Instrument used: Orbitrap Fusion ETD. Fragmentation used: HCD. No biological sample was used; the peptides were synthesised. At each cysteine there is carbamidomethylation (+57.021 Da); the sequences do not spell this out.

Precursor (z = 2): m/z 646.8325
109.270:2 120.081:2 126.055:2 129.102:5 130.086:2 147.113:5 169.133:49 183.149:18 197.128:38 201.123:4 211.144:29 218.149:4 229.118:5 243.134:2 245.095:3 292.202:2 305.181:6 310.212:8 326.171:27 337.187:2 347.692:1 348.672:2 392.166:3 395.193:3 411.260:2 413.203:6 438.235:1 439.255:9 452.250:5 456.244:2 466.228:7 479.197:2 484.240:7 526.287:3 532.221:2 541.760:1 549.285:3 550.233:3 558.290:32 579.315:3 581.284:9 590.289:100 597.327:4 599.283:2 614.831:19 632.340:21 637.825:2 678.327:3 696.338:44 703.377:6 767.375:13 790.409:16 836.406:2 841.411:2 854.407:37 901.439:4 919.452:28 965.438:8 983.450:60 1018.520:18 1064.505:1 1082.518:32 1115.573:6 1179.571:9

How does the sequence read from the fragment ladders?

From precursor m/z 646.8325 and charge 2+, the neutral mass comes to 1291.650 Da.

Reading the y ions from the C-terminus, with water plus a proton (19.018) as the start:
y1 147.113: +128.095 = K
y2 218.149: +71.036 = A
y3 305.181: +87.032 = S
y4 452.250: +147.069 = F
y5 599.283: +147.033 = M(+15.99)
y6 696.338: +97.055 = P
y7 767.375: +71.037 = A
y8 854.407: +87.032 = S
y9 983.450: +129.043 = E
y10 1082.518: +99.068 = V
y11 1179.571: +97.053 = P
MH+ exceeds the last y ion by 113.09, corresponding to L/I

b series, N-terminal residue first, counted from a proton (1.007):
b2 211.144: +210.137 = a gap (could be L/I + P, in either order)
b3 310.212: +99.068 = V
b4 439.255: +129.043 = E
b5 526.287: +87.032 = S
b6 597.327: +71.040 = A
b8 841.411: +244.084 = a gap (could be D + E, or M(+15.99) + P, in either order)

matched_peptide = IPVESAPM(ox)FSAK; calculated_mass = 1291.648 Da. These steps cannot tell L from I.

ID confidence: firm, 99%
Labelled peaks:
y1 147.11
y2 218.15
y3 305.18
y4 452.25
y5 599.28
y6 696.34
y6++ 348.67
y7 767.38
y8 854.41
y9 983.45
y10 1082.52
y10++ 541.76
y11 1179.57
y11++ 590.29
b2 211.14
b3 310.21
b4 439.26
b5 526.29
b6 597.33
b8 841.41
y1-H2O 129.10
y1-NH3 130.09
y2-NH3 201.12
y6-CH4SO 632.34
y6-H2O 678.33
y7-CH4SO 703.38
y8-CH4SO 790.41
y9-CH4SO 919.45
y9-H2O 965.44
y10-CH4SO 1018.52
y10-H2O 1064.51
y11-CH4SO 1115.57
y11-CH4SO++ 558.29
b3-H2O 292.20
b6-H2O 579.32
a2 183.15
a4 411.26
p-CH4SO++ 614.83
p-H2O++ 637.83
PV-CO internal 169.13
PV internal 197.13
VE internal 229.12
PM(ox) internal 245.10
PVE internal 326.17
PM(ox)F internal 392.17
PVES internal 413.20
PM(ox)FS internal 479.20
PVESA internal 484.24
PM(ox)FSA internal 550.23
PVESAP internal 581.28
imm. F 120.08